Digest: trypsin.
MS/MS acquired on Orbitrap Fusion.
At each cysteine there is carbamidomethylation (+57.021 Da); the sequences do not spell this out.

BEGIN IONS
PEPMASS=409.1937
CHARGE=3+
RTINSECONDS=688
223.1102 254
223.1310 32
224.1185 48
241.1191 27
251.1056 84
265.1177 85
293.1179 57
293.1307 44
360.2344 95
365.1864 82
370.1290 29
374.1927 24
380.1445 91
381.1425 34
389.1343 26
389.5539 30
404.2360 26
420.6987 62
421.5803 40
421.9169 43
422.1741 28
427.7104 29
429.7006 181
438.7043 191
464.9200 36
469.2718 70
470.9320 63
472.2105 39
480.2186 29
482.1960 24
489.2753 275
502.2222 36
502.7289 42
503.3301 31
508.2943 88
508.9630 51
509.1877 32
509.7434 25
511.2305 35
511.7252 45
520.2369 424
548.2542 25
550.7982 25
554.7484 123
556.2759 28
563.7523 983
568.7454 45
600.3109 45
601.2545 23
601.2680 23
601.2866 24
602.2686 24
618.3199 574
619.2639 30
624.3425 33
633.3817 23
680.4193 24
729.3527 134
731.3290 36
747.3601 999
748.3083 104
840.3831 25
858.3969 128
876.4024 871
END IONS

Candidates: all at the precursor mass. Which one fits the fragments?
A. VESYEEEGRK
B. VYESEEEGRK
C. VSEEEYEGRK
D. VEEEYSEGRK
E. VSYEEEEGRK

Option E, VSYEEEEGRK.

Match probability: 99%
Identified fragments:
y3: 360.2344
y4: 489.2753
y5: 618.3199
y6: 747.3601
y7: 876.4024
y7++: 438.7043
y8++: 520.2369
y9++: 563.7523
y5-H2O: 600.3109
y5-NH3: 601.2866
y6-H2O: 729.3527
y7-H2O: 858.3969
y7-H2O++: 429.7006
y8-H2O++: 511.2305
y8-NH3++: 511.7252
y9-H2O++: 554.7484
internal SYE: 380.1445
internal EEGR: 472.2105
internal SYEE: 509.1877